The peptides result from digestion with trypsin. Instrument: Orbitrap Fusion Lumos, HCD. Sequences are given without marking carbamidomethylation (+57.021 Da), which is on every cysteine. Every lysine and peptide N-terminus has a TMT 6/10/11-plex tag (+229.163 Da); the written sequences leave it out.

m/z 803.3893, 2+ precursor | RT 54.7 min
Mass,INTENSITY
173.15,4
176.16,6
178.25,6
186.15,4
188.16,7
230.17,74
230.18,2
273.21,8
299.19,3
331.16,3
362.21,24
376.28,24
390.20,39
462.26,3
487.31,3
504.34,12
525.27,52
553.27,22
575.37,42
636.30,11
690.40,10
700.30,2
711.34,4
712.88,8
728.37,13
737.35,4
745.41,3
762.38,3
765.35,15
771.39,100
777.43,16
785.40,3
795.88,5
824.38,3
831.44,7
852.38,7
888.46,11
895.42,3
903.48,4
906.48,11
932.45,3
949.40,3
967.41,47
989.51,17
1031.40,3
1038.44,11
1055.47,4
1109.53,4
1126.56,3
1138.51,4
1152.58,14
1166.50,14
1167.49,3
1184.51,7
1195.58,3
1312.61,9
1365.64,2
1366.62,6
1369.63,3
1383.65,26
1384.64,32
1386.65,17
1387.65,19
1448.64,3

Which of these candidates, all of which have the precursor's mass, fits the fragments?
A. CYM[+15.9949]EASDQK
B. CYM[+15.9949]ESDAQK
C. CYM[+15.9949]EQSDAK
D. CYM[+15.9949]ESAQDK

Answer: B

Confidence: very high, 99%
Ion assignments: 376.28 (y1), 504.34 (y2), 575.37 (y3), 690.40 (y4), 777.43 (y5), 906.48 (y6), 390.20 (b1), 553.27 (b2), 700.30 (b3), 1031.40 (b6), 487.31 (y2-NH3), 888.46 (y6-H2O), 989.51 (y7-CH4SO), 1152.58 (y8-CH4SO), 636.30 (b3-CH4SO), 765.35 (b4-CH4SO), 852.38 (b5-CH4SO), 967.41 (b6-CH4SO), 1038.44 (b7-CH4SO), 1166.50 (b8-CH4SO), 362.21 (a1), 525.27 (a2), 771.39 (p-CH4SO++), 230.17 (cleaved tag)